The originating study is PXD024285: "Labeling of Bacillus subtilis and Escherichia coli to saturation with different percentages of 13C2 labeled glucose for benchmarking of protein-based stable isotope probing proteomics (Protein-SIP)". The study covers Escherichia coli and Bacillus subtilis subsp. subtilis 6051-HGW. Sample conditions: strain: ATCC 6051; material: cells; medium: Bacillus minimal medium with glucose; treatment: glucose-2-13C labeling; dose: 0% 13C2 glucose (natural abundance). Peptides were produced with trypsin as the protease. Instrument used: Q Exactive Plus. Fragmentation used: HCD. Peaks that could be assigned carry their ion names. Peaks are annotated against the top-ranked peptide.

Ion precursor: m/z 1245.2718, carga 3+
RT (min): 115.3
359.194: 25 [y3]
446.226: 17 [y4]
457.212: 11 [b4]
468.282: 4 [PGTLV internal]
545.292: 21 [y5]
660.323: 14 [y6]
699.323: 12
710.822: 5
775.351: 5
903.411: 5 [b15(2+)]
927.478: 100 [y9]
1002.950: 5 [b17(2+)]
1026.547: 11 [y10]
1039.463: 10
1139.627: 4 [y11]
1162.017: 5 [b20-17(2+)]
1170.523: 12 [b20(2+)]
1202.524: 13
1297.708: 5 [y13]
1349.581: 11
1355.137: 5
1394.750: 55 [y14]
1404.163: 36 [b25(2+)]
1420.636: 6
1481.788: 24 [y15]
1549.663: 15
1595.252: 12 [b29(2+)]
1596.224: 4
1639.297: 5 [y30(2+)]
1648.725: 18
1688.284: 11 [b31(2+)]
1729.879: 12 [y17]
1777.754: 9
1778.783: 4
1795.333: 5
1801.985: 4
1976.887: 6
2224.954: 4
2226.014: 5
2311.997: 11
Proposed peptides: {"M(+15.99)VLD(-18.01)RNPENYFAEVEQATFSPGTLVPGIDVSPDK": "very low, 35%"}
Precursor neutral mass: 3732.794 Da